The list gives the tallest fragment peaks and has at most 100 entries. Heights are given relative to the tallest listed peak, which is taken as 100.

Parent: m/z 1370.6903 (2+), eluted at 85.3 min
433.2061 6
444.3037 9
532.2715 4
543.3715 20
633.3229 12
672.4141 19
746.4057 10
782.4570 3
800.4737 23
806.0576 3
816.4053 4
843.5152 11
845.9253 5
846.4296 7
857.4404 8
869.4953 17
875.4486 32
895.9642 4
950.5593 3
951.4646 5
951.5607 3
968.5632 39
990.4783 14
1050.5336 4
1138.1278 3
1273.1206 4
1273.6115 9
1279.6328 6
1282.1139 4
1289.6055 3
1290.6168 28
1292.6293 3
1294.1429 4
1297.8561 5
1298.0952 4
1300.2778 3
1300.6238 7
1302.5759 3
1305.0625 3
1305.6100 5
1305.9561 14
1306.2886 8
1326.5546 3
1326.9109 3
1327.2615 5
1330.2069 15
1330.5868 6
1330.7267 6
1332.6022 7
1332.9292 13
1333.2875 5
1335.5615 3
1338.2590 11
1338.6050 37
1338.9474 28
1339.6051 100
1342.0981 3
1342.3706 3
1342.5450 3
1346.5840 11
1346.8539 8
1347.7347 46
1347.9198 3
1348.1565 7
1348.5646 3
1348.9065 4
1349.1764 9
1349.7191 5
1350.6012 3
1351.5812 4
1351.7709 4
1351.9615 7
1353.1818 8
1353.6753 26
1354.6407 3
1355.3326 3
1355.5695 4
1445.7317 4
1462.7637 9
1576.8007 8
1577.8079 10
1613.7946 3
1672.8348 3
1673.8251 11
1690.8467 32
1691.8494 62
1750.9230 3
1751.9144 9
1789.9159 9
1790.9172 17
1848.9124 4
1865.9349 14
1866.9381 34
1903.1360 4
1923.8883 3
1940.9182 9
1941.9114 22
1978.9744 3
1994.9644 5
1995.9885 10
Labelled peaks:
433.2061: y3
532.2715: y4
633.3229: y5
746.4057: y6
875.4486: y7
990.4783: y8
1347.7347: y9
1462.7637: y10
1576.8007: y11
1690.8467: y12
845.9253: y12(2+)
1789.9159: y13
1940.9182: y14
444.3037: b2
543.3715: b3
672.4141: b4
800.4737: b5
951.4646: b6
1050.5336: b7
1750.9230: b11
1865.9349: b12
1994.9644: b13
857.4404: y7-18
1445.7317: y10-17
1672.8348: y12-18
1673.8251: y12-17
1923.8883: y14-17
782.4570: b5-18
1848.9124: b12-17
846.4296: y12(2+) isotope
1577.8079: y11 isotope
1691.8494: y12 isotope
1790.9172: y13 isotope
Leading candidate: [TMT6plex]-TLVEQC[Trioxidation]VNNDK[TMT6plex]DELTVEER
Confidence: probable, 90%
Calculated mass: 2739.3638 Da; Precursor error: +0.8 ppm; Share of listed intensity explained: 40%; Species: Plasmodium falciparum; Order taken from the database: T1-L2, E17-R19

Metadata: Taxon: Plasmodium falciparum 3D7. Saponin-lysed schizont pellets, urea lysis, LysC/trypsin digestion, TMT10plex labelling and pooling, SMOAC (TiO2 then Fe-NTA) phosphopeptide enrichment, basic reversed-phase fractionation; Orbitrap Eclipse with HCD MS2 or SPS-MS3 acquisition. Sample details: strain: 3D7 DiCre PP7-HA:loxP; material: schizonts (saponin-lysed parasite pellet); medium: RPMI 1640 with Albumax II in human erythrocytes; extract: SMOAC phosphopeptide enrichment, basic reversed-phase fractionation; tmt channels: vehicle (DMSO) vs rapamycin-induced PP7 disruption, 5 each; fraction: fraction 4. The proteins underwent trypsin digestion. Tandem mass spectra were obtained on Orbitrap Eclipse by means of CID fragmentation.